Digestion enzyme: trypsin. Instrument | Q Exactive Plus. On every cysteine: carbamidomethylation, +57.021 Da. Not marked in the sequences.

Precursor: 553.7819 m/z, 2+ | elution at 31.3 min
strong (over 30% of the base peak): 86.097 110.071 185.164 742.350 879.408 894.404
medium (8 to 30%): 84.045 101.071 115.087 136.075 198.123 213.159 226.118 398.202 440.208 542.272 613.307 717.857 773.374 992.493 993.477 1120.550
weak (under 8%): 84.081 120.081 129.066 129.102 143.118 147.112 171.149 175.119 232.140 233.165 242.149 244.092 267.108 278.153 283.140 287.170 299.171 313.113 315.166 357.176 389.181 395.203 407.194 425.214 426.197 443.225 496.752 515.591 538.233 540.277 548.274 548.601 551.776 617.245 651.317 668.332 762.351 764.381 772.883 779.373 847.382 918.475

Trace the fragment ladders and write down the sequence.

For precursor m/z 553.7819 and charge 2+: neutral mass 1105.549 Da.

y series, read from the C-terminus, beginning at water plus a proton (19.018):
y1 147.112: +128.094 = K
y2 278.153: +131.041 = M
y3 407.194: +129.041 = E
y4 538.233: +131.039 = M
y5 651.317: +113.084 = L/I
y6 779.373: +128.056 = Q
y7 894.404: +115.031 = D
y8 993.477: +99.073 = V
MH+ exceeds the last y ion by 113.08, corresponding to L/I

The matched peptide is IVDQLMEMK, calculated mass 1105.551 Da. Note that the steps do not separate L from I.

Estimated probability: 0.99
Peak identities: 147.112 (y1), 278.153 (y2), 407.194 (y3), 538.233 (y4), 651.317 (y5), 779.373 (y6), 894.404 (y7), 993.477 (y8), 213.159 (b2), 129.102 (y1-H2O), 389.181 (y3-H2O), 762.351 (y6-NH3), 185.164 (a2), 357.176 (internal-DQL), 84.045 (imm(E-H2O)), 84.081 (imm(K-NH3)), 86.097 (imm(L/I)), 101.071 (imm(Q))